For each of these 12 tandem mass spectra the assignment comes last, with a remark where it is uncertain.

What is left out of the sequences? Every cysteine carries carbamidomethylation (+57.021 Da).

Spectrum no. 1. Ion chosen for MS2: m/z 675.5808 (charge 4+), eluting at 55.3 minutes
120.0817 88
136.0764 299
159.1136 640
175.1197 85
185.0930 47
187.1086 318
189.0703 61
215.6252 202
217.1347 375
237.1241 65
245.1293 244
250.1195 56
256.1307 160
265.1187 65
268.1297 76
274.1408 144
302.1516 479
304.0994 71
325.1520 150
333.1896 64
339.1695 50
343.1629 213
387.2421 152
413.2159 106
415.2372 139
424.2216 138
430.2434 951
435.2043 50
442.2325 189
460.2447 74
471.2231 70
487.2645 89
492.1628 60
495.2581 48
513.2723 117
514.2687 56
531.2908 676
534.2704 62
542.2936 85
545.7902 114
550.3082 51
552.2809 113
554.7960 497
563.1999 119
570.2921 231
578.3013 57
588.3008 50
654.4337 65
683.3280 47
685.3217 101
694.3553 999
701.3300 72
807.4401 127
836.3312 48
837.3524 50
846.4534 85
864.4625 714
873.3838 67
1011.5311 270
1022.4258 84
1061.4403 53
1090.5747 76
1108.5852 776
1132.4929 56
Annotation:
m/z 175.1197: y1
m/z 333.1896: y3
m/z 430.2434: y4
m/z 215.6252: y4^2
m/z 531.2908: y5
m/z 694.3553: y6
m/z 807.4401: y7
m/z 864.4625: y8
m/z 1011.5311: y9
m/z 1108.5852: y10
m/z 554.7960: y10^2
m/z 187.1086: b2
m/z 274.1408: b3
m/z 460.2447: b5
m/z 588.3008: b7
m/z 1022.4258: b11
m/z 413.2159: y4-NH3
m/z 514.2687: y5-NH3
m/z 339.1695: y6-NH3^2
m/z 846.4534: y8-H2O
m/z 424.2216: y8-NH3^2
m/z 1090.5747: y10-H2O
m/z 545.7902: y10-H2O^2
m/z 256.1307: b3-H2O
m/z 343.1629: b4-H2O
m/z 442.2325: b5-H2O
m/z 513.2723: b6-H2O
m/z 570.2921: b7-H2O
m/z 701.3300: b8-H2O
m/z 159.1136: a2
m/z 185.0930: internal PS
m/z 189.0703: internal GM
m/z 217.1347: internal PF-CO
m/z 237.1241: internal YT-CO
m/z 245.1293: internal PF
m/z 265.1187: internal YT
m/z 302.1516: internal PFG
m/z 304.0994: internal GMD
m/z 415.2372: internal PFGL
m/z 471.2231: internal PSTAGG
m/z 578.3013: internal PFGLY
m/z 120.0817: F immonium
m/z 136.0764: Y immonium
Rank 1: SVSSVAGMGMDPSTAGGVPFGLYTPASR
ID confidence: secure, 99%
Could also be: none
Modifications: none
Monoisotopic mass: 2698.2731 Da
Backbone bonds with an ion: 14 of 27
Stretches of unproven order: S1-V2, S4-V5, A6-G7, M8-D11, P12-V18, A26-S27

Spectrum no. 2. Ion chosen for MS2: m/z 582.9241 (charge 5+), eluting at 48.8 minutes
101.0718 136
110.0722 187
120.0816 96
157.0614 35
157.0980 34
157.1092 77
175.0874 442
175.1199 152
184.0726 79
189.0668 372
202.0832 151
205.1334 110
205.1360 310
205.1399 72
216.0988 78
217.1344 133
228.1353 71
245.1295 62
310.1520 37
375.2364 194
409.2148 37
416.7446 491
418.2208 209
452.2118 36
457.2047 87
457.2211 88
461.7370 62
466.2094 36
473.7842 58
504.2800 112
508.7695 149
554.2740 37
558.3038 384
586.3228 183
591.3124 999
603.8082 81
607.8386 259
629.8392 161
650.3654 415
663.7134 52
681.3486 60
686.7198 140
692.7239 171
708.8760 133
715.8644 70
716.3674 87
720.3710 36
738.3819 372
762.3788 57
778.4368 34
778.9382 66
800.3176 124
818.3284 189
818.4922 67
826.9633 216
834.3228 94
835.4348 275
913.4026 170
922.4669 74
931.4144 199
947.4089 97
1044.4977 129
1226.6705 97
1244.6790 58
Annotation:
m/z 175.1199: y1
m/z 375.2364: y3
m/z 504.2800: y4
m/z 591.3124: y5
m/z 738.3819: y6
m/z 835.4348: y7
m/z 418.2208: y7^2
m/z 922.4669: y8
m/z 461.7370: y8^2
m/z 778.4368: y14^2
m/z 826.9633: y15^2
m/z 416.7446: b7^2
m/z 586.3228: b11^2
m/z 629.8392: b12^2
m/z 663.7134: b19^3
m/z 692.7239: b20^3
m/z 157.1092: y1-H2O
m/z 720.3710: y6-H2O
m/z 409.2148: y7-H2O^2
m/z 184.0726: internal GGS-H2O
m/z 202.0832: internal GGS
m/z 217.1344: internal PF-CO
m/z 245.1295: internal PF
m/z 101.0718: Q immonium
m/z 120.0816: F immonium
Rank 1: RPLPRPDPQGGSPGLRPPISPFSETVR
ID confidence: probable, 90%
Could also be: none
Modifications: none
Monoisotopic mass: 2909.5624 Da
Backbone bonds with an ion: 11 of 26
Stretches of unproven order: R1-D7, P8-G11, G14-I19, T25-V26

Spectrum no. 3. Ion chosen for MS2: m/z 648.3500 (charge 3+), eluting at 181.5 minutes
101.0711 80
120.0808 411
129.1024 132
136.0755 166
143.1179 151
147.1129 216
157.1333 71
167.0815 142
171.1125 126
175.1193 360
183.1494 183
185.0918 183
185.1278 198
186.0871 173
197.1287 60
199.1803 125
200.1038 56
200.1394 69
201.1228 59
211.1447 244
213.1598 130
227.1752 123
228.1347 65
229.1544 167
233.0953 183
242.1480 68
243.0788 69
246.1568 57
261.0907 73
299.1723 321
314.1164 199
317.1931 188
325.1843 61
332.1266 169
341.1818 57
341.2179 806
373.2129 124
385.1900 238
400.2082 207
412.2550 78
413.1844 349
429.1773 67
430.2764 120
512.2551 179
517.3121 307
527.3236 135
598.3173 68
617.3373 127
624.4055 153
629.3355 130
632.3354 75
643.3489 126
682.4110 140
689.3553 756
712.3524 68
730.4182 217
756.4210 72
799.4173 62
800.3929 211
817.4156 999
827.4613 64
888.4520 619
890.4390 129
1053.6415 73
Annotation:
m/z 175.1193: y1
m/z 246.1568: y2
m/z 317.1931: y3
m/z 430.2764: y4
m/z 517.3121: y5
m/z 632.3354: y6
m/z 689.3553: y7
m/z 817.4156: y8
m/z 888.4520: y9
m/z 261.0907: b2
m/z 332.1266: b3
m/z 643.3489: b6
m/z 756.4210: b7
m/z 827.4613: b8
m/z 800.3929: y8-NH3
m/z 400.2082: y8-H2O^2
m/z 243.0788: b2-H2O
m/z 314.1164: b3-H2O
m/z 413.1844: b4-H2O
m/z 512.2551: b5-H2O
m/z 233.0953: a2
m/z 143.1179: internal AV-CO
m/z 157.1333: internal LA-CO
m/z 171.1125: internal AV
m/z 185.1278: internal LA
m/z 186.0871: internal AN
m/z 199.1803: internal LL-CO
m/z 200.1038: internal AQ
m/z 200.1394: internal NL-CO
m/z 201.1228: internal SL
m/z 213.1598: internal VL
m/z 227.1752: internal LL
m/z 228.1347: internal NL
m/z 299.1723: internal LAN
m/z 412.2550: internal LLAN
m/z 101.0711: Q immonium
Rank 1: EMAVVLLANLAQGDSLAAR picked at isotope +1
ID confidence: favoured, 70%
Could also be: EMAVVLLAN[+0.9840]LAQGDSLAAR [outside chance, 20%]
Either deamidation, or the instrument picked a heavier isotope.

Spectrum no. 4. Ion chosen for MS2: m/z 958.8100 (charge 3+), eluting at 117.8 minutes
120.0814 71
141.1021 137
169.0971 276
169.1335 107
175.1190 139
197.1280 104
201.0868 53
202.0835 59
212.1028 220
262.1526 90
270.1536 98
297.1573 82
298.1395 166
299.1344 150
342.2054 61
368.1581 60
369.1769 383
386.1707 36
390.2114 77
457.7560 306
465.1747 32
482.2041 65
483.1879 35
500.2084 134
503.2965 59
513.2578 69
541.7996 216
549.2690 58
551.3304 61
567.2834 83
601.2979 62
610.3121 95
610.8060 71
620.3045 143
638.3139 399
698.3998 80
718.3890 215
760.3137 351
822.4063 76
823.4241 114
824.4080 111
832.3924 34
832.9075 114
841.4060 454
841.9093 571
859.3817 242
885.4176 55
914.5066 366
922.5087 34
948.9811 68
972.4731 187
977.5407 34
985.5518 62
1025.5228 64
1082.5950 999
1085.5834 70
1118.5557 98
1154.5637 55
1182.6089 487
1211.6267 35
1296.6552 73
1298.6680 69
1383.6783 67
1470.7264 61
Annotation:
m/z 175.1190: y1
m/z 262.1526: y2
m/z 390.2114: y3
m/z 503.2965: y4
m/z 718.3890: y6
m/z 914.5066: y8
m/z 457.7560: y8^2
m/z 985.5518: y9
m/z 1082.5950: y10
m/z 541.7996: y10^2
m/z 1211.6267: y11
m/z 1298.6680: y12
m/z 1154.5637: y22^2
m/z 169.0971: b2
m/z 298.1395: b3
m/z 369.1769: b4
m/z 567.2834: b6
m/z 638.3139: b7
m/z 822.4063: b9
m/z 1118.5557: b12
m/z 549.2690: b6-H2O
m/z 620.3045: b7-H2O
m/z 972.4731: b11-H2O
m/z 141.1021: a2
m/z 169.1335: internal PV-CO
m/z 197.1280: internal PV
m/z 201.0868: internal AE
m/z 297.1573: internal PAQ
Rank 1: PAEAPTAPSPAQTLEN[+0.9840]SEPAPVSQLQSR
ID confidence: probable, 90%
Could also be: PAEAPTAPSPAQTLENSEPAPVSQLQSR picked at isotope +1 [outside chance, 10%]
Modifications: deamidation on N16
Monoisotopic mass: 2873.4043 Da
Backbone bonds with an ion: 17 of 27
Stretches of unproven order: P1-A2, P5-T6, P8-S9, P10-Q12, T13-N16, P21-V22, S23-Q24

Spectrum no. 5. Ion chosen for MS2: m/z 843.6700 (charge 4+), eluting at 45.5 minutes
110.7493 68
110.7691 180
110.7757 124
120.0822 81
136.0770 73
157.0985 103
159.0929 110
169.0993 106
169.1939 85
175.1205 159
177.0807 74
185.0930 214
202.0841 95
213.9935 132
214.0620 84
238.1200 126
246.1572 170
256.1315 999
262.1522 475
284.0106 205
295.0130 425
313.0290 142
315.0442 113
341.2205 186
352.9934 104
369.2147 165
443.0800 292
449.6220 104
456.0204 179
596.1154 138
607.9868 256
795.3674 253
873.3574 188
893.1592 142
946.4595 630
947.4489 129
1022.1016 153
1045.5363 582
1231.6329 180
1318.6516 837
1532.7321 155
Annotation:
m/z 175.1205: y1
m/z 262.1522: y2
m/z 946.4595: y8
m/z 1045.5363: y9
m/z 1318.6516: y11
m/z 341.2205: b3
m/z 238.1200: internal SPA-H2O
m/z 256.1315: internal SPA
m/z 369.2147: internal SPAI
m/z 136.0770: Y immonium
m/z 159.0929: W immonium
Rank 1: LNIQPSEADYAVDIRSPAISWVNNLEVDSR
ID confidence: uncertain, 60%
Could also be: none

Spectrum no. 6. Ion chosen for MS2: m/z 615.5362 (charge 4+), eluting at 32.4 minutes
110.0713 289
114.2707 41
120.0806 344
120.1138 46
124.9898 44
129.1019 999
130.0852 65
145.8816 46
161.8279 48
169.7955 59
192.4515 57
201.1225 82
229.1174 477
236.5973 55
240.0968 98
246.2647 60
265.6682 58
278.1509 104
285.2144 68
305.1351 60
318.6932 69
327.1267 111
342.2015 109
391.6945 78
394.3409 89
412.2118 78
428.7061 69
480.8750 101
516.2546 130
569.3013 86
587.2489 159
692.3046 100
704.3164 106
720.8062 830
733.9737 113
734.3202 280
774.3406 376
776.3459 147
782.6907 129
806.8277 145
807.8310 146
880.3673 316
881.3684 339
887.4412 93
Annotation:
m/z 278.1509: y2
m/z 516.2546: y4
m/z 774.3406: y6
m/z 720.8062: y11^2
m/z 480.8750: y11^3
m/z 806.8277: y13^2
m/z 880.3673: y14^2
m/z 587.2489: y14^3
m/z 129.1019: y1-H2O
m/z 130.0852: y1-NH3
m/z 201.1225: internal SI
m/z 110.0713: H immonium
m/z 120.0806: F immonium
Rank 1: LKEQSIFGDHRDEEEETHMK picked at isotope +1
ID confidence: probable, 90%
Could also be: none
Modifications: none
Monoisotopic mass: 2457.1231 Da
Backbone bonds with an ion: 6 of 19
Stretches of unproven order: L1-I6, G8-D9, H10-E14, T17-H18, M19-K20

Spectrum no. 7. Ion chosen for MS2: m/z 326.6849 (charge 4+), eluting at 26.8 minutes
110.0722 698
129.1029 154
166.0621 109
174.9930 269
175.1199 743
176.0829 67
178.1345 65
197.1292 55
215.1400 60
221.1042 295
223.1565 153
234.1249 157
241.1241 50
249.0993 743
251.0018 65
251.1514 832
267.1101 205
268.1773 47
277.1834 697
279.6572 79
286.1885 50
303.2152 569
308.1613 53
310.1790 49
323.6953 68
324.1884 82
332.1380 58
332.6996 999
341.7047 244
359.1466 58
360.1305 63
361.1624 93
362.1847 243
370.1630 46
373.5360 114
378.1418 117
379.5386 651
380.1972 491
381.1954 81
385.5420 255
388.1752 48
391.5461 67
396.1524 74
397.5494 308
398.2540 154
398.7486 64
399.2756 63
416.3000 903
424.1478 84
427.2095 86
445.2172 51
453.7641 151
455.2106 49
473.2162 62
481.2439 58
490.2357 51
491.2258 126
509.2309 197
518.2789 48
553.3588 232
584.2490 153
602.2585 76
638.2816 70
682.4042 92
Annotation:
m/z 175.1199: y1
m/z 303.2152: y2
m/z 416.3000: y3
m/z 553.3588: y4
m/z 277.1834: y4^2
m/z 682.4042: y5
m/z 341.7047: y5^2
m/z 397.5494: y9^3
m/z 251.1514: b2
m/z 380.1972: b3
m/z 286.1885: y2-NH3
m/z 399.2756: y3-NH3
m/z 332.6996: y5-H2O^2
m/z 453.7641: y7-H2O^2
m/z 362.1847: b3-H2O
m/z 491.2258: b4-H2O
m/z 223.1565: a2
m/z 249.0993: internal HE-H2O
m/z 267.1101: internal HE
m/z 378.1418: internal HEE-H2O
m/z 396.1524: internal HEE
m/z 110.0722: H immonium
Rank 1: LHEEIEHLKR
ID confidence: secure, 99%
Could also be: none
Modifications: none
Monoisotopic mass: 1302.7044 Da
Backbone bonds with an ion: 8 of 9
Stretches of unproven order: E4-I5

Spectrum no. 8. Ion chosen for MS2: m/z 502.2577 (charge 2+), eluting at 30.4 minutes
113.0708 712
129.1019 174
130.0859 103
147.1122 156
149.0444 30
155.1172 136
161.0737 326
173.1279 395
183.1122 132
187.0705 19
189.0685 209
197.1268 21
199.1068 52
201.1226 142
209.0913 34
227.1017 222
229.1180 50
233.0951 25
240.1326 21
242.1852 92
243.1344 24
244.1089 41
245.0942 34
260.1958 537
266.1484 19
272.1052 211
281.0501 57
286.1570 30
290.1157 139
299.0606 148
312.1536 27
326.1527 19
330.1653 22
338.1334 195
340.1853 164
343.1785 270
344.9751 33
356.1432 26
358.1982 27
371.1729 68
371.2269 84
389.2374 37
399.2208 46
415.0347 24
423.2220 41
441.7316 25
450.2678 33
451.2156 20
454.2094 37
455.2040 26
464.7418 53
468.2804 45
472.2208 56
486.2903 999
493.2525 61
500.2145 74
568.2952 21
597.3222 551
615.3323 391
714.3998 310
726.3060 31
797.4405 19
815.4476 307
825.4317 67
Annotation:
m/z 147.1122: y1
m/z 260.1958: y2
m/z 389.2374: y3
m/z 486.2903: y4
m/z 615.3323: y5
m/z 714.3998: y6
m/z 815.4476: y7
m/z 189.0685: b2
m/z 290.1157: b3
m/z 129.1019: y1-H2O
m/z 130.0859: y1-NH3
m/z 242.1852: y2-H2O
m/z 371.2269: y3-H2O
m/z 468.2804: y4-H2O
m/z 597.3222: y5-H2O
m/z 797.4405: y7-H2O
m/z 399.2208: y7-H2O^2
m/z 464.7418: y8-H2O^2
m/z 272.1052: b3-H2O
m/z 371.1729: b4-H2O
m/z 500.2145: b5-H2O
m/z 726.3060: b7-H2O
m/z 161.0737: a2
m/z 493.2525: parent-H2O^2
m/z 173.1279: internal TV-CO
m/z 183.1122: internal TV-H2O
m/z 199.1068: internal Q[+0.9840]P-CO
m/z 201.1226: internal TV
m/z 227.1017: internal Q[+0.9840]P
m/z 229.1180: internal VQ[+0.9840]
m/z 233.0951: internal MT
m/z 243.1344: internal EL
m/z 312.1536: internal TVQ[+0.9840]-H2O
m/z 330.1653: internal TVQ[+0.9840]
m/z 338.1334: internal Q[+0.9840]PE-H2O
m/z 340.1853: internal PEL
m/z 356.1432: internal Q[+0.9840]PE
Rank 1: GMTVQ[+0.9840]PELK
ID confidence: secure, 99%
Could also be: none
Modifications: deamidation on Q5
Monoisotopic mass: 1002.5056 Da
Backbone bonds with an ion: 7 of 8
Stretches of unproven order: G1-M2

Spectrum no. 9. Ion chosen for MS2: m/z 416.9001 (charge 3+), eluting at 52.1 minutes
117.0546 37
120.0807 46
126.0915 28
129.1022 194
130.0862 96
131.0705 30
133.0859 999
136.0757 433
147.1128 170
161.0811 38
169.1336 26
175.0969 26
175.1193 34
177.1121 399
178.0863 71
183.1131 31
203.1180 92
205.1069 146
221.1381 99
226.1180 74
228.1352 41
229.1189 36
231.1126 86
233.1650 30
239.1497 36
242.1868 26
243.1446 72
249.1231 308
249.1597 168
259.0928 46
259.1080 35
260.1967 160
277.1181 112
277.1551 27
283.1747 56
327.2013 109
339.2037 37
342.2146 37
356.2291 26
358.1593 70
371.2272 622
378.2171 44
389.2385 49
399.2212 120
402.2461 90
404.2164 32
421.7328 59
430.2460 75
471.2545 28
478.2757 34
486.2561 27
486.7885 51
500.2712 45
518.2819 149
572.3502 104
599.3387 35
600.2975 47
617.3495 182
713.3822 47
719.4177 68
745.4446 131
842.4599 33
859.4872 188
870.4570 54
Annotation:
m/z 147.1128: y1
m/z 260.1967: y2
m/z 389.2385: y3
m/z 518.2819: y4
m/z 617.3495: y5
m/z 745.4446: y6
m/z 859.4872: y7
m/z 430.2460: y7^2
m/z 486.7885: y8^2
m/z 277.1181: b2
m/z 129.1022: y1-H2O
m/z 130.0862: y1-NH3
m/z 242.1868: y2-H2O
m/z 371.2272: y3-H2O
m/z 500.2712: y4-H2O
m/z 599.3387: y5-H2O
m/z 842.4599: y7-NH3
m/z 421.7328: y7-NH3^2
m/z 478.2757: y8-NH3^2
m/z 259.1080: b2-H2O
m/z 249.1231: a2
m/z 228.1352: internal IN
m/z 229.1189: internal VE
m/z 243.1446: internal NK
m/z 249.1597: internal YI-CO
m/z 259.0928: internal EE
m/z 277.1551: internal YI
m/z 342.2146: internal NKV
m/z 356.2291: internal INK
m/z 358.1593: internal VEE
m/z 471.2545: internal NKVE
m/z 486.2561: internal KVEE
m/z 136.0757: Y immonium
Rank 1: [+42.0106]-AYINKVEELK
ID confidence: secure, 99%
Could also be: none
Modifications: acetylation on the N-terminus
Monoisotopic mass: 1247.6762 Da
Backbone bonds with an ion: 8 of 9
Stretches of unproven order: A1-Y2

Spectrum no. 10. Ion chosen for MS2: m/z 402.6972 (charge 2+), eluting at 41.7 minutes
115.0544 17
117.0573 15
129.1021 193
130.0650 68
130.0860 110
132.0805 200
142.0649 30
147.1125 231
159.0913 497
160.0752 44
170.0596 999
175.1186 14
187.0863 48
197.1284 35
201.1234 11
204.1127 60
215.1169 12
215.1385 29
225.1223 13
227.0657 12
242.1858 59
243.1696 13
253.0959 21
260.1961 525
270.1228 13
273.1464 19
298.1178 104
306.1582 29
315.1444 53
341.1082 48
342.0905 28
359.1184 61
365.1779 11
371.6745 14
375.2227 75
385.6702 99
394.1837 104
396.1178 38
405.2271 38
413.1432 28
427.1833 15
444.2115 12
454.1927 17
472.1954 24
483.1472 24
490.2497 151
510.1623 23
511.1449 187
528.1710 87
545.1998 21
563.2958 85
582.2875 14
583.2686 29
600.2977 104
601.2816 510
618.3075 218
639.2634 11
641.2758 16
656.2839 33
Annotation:
m/z 147.1125: y1
m/z 260.1961: y2
m/z 375.2227: y3
m/z 490.2497: y4
m/z 618.3075: y5
m/z 315.1444: b2
m/z 545.1998: b4
m/z 129.1021: y1-H2O
m/z 130.0860: y1-NH3
m/z 242.1858: y2-H2O
m/z 243.1696: y2-NH3
m/z 600.2977: y5-H2O
m/z 601.2816: y5-NH3
m/z 298.1178: b2-NH3
m/z 413.1432: b3-NH3
m/z 528.1710: b4-NH3
m/z 394.1837: parent-NH3^2
m/z 359.1184: internal QDD
m/z 159.0913: W immonium
Rank 1: WQDDLK
ID confidence: secure, 99%
Could also be: none
Modifications: none
Monoisotopic mass: 803.3814 Da
Backbone bonds with an ion: 5 of 5
Stretches of unproven order: none

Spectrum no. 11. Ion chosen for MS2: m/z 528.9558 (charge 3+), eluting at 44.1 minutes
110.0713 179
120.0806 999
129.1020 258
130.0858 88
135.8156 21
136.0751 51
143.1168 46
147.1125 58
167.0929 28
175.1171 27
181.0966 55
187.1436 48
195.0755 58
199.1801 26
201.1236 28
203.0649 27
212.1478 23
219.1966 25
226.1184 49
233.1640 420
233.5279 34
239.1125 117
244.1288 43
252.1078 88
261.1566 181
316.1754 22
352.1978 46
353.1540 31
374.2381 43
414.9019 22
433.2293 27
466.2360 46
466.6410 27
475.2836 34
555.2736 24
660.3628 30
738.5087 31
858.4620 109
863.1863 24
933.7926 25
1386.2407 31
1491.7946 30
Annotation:
m/z 147.1125: y1
m/z 660.3628: y6
m/z 858.4620: y8
m/z 555.2736: y10^2
m/z 261.1566: b2
m/z 374.2381: b3
m/z 475.2836: b4
m/z 129.1020: y1-H2O
m/z 130.0858: y1-NH3
m/z 244.1288: y2-NH3
m/z 233.1640: a2
m/z 239.1125: internal TH
m/z 252.1078: internal HN
m/z 353.1540: internal THN
m/z 466.2360: internal ITHN
m/z 110.0713: H immonium
m/z 120.0806: F immonium
Rank 1: FLITHNPTNATLNK picked at isotope +1
ID confidence: probable, 90%
Could also be: none
Modifications: none
Monoisotopic mass: 1582.8467 Da
Backbone bonds with an ion: 6 of 13
Stretches of unproven order: F1-L2, H5-N6, P7-T8, N9-N13

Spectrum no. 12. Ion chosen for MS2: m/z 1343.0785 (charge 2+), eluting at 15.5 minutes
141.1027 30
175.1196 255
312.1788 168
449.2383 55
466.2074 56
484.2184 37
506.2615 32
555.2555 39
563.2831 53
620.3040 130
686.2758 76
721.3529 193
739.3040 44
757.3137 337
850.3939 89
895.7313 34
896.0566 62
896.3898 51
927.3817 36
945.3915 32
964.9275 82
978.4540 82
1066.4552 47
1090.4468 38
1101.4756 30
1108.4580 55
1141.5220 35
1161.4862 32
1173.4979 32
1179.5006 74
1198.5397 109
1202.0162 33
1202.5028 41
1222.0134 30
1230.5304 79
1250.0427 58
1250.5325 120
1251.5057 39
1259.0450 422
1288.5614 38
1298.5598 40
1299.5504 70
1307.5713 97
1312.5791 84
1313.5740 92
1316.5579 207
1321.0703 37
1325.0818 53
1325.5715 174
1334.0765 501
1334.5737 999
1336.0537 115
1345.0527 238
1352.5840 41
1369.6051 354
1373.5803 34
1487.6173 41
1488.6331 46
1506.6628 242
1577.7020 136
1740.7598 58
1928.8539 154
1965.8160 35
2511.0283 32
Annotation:
m/z 175.1196: y1
m/z 312.1788: y2
m/z 449.2383: y3
m/z 506.2615: y4
m/z 563.2831: y5
m/z 620.3040: y6
m/z 721.3529: y7
m/z 850.3939: y8
m/z 978.4540: y9
m/z 1141.5220: y10
m/z 1198.5397: y11
m/z 1312.5791: y12
m/z 1369.6051: y13
m/z 1506.6628: y14
m/z 1577.7020: y15
m/z 1740.7598: y16
m/z 1928.8539: y18
m/z 964.9275: y18^2
m/z 1101.4756: y21^2
m/z 1173.4979: y23^2
m/z 1202.0162: y24^2
m/z 1230.5304: y25^2
m/z 1259.0450: y26^2
m/z 1307.5713: y27^2
m/z 484.2184: b7
m/z 555.2555: b8
m/z 757.3137: b10
m/z 945.3915: b12
m/z 1108.4580: b13
m/z 1179.5006: b14
m/z 1316.5579: b15
m/z 1373.5803: b16
m/z 1487.6173: b17
m/z 1090.4468: b24^2
m/z 2511.0283: b27
m/z 1352.5840: y13-NH3
m/z 1222.0134: y25-NH3^2
m/z 1250.0427: y26-H2O^2
m/z 1250.5325: y26-NH3^2
m/z 466.2074: b7-H2O
m/z 739.3040: b10-H2O
m/z 927.3817: b12-H2O
m/z 1161.4862: b14-H2O
m/z 1298.5598: b15-H2O
m/z 141.1027: a2
m/z 1288.5614: a15
m/z 1334.0765: parent-H2O^2
m/z 1334.5737: parent-NH3^2
m/z 1313.5740: y12 13C
m/z 1488.6331: b17 13C
Rank 1: APGGGGSASDSTYAHGNGYQETGGGHHR
ID confidence: secure, 99%
Could also be: none
Modifications: none
Monoisotopic mass: 2684.1348 Da
Backbone bonds with an ion: 24 of 27
Stretches of unproven order: G6-S7, S9-D10, S11-T12

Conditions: The sample was prepared from Homo sapiens. Proteins were digested with trypsin. Fragmentation type: HCD.